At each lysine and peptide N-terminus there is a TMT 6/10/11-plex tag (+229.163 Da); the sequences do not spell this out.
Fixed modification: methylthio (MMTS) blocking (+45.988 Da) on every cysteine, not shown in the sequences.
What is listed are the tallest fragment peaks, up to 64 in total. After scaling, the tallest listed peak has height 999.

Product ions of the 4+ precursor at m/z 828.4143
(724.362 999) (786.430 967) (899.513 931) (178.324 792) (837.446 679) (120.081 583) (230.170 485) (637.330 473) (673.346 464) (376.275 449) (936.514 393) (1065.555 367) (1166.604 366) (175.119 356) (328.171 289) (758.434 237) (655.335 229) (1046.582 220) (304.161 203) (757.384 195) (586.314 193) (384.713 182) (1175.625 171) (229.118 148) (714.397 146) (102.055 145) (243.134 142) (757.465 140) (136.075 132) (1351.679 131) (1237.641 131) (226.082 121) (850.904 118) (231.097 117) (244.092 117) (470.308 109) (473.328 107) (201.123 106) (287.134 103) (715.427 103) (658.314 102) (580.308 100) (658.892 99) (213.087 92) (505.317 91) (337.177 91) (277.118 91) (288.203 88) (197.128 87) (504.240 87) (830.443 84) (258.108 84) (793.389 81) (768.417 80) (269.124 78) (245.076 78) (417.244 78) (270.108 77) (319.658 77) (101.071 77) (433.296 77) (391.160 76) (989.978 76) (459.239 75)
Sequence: NNQSIIFENNQADLENATEVLSGYLER
Posterior probability: 99%
Chemical formula: C139[13C]4H225N38[15N]O51; Calculated mass: 3309.6316 Da; Mass error: -1.1 ppm; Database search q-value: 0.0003; Source protein: E3 ubiquitin-protein ligase ARIH1 (Arih1, Q9Z1K5); Taxon: Mus musculus; Observed mass: 3309.628 Da
Marked peaks: {"724.362": "y6", "786.430": "b5", "899.513": "b6", "837.446": "y7", "120.081": "immonium F", "230.170": "tag ion", "637.330": "y5", "673.346": "b4", "936.514": "y8", "1065.555": "y9", "1166.604": "y10", "175.119": "y1", "758.434": "a5", "655.335": "b4-18", "1046.582": "b7", "304.161": "y2", "586.314": "b3", "1175.625": "b8", "229.118": "int DL", "102.055": "immonium E", "243.134": "int LE", "136.075": "immonium Y", "1351.679": "y12", "1237.641": "y11", "226.082": "int EN-18", "231.097": "int TE", "244.092": "int EN", "201.123": "int SI", "287.134": "y2-17", "580.308": "y4", "213.087": "int TE-18", "277.118": "int FE", "768.417": "b5-18", "417.244": "y3", "101.071": "immonium Q", "391.160": "int FEN"}

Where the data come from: In terms of species, the sample is from Mus musculus. Recorded for this sample: strain: C57BL/6J; material: quadriceps muscle; extract: TiO2 phosphopeptide enrichment (acetyl-lysine flow-through); sex: female; mixed groups: young, aged, aged + Corylin, pooled reference. Proteolytic enzyme: trypsin. MS instrument: Orbitrap Fusion Lumos.